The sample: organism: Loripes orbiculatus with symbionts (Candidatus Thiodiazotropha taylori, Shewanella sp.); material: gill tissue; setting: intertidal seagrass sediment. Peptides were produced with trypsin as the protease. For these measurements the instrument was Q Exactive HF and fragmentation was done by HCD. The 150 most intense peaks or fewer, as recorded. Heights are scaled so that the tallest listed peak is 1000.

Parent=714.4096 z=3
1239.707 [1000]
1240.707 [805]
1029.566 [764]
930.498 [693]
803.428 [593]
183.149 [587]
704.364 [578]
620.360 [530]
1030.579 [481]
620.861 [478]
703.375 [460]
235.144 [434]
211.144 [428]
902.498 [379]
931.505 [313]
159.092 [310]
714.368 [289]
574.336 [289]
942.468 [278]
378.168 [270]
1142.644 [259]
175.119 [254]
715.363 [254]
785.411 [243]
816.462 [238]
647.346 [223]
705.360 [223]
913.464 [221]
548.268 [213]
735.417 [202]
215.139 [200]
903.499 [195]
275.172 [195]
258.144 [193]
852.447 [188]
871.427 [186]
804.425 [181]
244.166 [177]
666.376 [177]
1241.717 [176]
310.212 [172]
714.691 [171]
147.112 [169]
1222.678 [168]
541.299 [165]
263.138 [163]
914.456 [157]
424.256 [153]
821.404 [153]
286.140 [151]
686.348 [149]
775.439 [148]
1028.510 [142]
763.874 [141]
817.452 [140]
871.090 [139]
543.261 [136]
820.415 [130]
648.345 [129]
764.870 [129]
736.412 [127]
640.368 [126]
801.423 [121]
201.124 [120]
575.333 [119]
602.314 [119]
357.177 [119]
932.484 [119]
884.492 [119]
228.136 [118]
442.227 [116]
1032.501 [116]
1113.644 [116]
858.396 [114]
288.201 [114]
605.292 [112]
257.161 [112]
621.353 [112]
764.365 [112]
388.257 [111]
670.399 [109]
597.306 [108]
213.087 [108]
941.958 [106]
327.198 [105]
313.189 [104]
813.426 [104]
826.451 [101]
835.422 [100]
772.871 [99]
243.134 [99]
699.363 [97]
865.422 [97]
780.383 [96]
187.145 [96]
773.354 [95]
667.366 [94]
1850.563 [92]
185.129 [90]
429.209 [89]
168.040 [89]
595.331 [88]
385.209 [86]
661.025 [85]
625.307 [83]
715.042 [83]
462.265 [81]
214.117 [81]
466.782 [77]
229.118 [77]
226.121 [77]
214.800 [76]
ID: YVDLGVGVVPIVNLEWIQK
How sure: highly likely
Other possibilities: nothing close
Modified residues: none
Calculated mass: 2140.1932 Da
Error: +6.4 ppm
Residues the ladder does not order: Y1-V2, L4-G5
Peaks accounted for:
m/z 1239.707: y10
m/z 1240.707: y10 13C
m/z 1029.566: y8
m/z 930.498: y7
m/z 803.428: b8
m/z 183.149: internal PI-28
m/z 704.364: b7
m/z 620.360: y10^2+
m/z 620.861: y10^2+ 13C
m/z 703.375: y5
m/z 235.144: a2
m/z 211.144: internal PI
m/z 902.498: b9
m/z 931.505: y7 13C
m/z 159.092: imm(W)
m/z 574.336: y4
m/z 378.168: b3
m/z 1142.644: y9
m/z 785.411: b8-18
m/z 816.462: y6
m/z 647.346: b6
m/z 913.464: y7-17
m/z 548.268: b5
m/z 215.139: internal LE-28
m/z 903.499: b9 13C
m/z 275.172: y2
m/z 258.144: y2-17
m/z 804.425: b8 13C
m/z 1241.717: y10 13C2
m/z 310.212: internal VPI
m/z 147.112: y1
m/z 1222.678: y10-17
m/z 263.138: b2
m/z 424.256: internal PIVN
m/z 286.140: internal DLG
m/z 686.348: b7-18
m/z 775.439: a8
m/z 648.345: b6 13C
m/z 201.124: internal DL-28
m/z 357.177: internal NLE
m/z 884.492: b9-18
m/z 228.136: internal NL
m/z 257.161: y2-18
m/z 388.257: y3
m/z 313.189: internal GVGV
m/z 243.134: internal LE
m/z 385.209: internal VDLG
m/z 214.117: internal VN
m/z 229.118: internal DL